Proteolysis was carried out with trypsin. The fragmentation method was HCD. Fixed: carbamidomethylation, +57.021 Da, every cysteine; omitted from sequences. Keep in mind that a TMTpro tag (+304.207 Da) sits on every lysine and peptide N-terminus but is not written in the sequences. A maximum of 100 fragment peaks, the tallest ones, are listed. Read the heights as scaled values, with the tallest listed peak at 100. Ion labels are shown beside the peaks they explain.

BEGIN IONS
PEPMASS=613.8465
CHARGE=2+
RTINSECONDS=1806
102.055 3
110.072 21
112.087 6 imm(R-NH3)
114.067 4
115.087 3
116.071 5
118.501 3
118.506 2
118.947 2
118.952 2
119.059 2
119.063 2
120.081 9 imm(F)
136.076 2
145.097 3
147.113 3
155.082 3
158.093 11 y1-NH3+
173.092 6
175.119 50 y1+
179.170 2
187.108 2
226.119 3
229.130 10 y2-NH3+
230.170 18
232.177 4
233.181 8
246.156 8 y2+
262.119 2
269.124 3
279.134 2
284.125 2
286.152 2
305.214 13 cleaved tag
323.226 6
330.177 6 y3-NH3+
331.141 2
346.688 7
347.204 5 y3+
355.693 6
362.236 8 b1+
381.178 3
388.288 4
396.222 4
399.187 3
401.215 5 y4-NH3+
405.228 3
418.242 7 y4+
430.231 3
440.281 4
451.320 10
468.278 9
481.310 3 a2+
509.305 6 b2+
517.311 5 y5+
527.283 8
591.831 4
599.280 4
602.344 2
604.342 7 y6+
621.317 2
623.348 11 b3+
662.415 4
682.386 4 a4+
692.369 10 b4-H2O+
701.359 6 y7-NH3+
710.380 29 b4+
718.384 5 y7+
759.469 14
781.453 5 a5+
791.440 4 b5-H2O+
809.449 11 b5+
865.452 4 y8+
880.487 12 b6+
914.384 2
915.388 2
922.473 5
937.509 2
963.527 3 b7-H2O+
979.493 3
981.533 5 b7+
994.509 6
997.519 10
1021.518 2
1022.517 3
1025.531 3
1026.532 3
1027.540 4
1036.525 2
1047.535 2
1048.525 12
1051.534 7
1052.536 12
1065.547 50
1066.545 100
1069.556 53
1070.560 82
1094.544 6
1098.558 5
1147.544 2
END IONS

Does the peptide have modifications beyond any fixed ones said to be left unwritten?
No, there is none to report.

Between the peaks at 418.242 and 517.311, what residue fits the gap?
The distance between the peaks is 99.069, which fits the residue mass of valine (V), 99.068.

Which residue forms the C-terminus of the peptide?
R, that is, arginine.

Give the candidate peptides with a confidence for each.
GFNSVATAR, probability 99%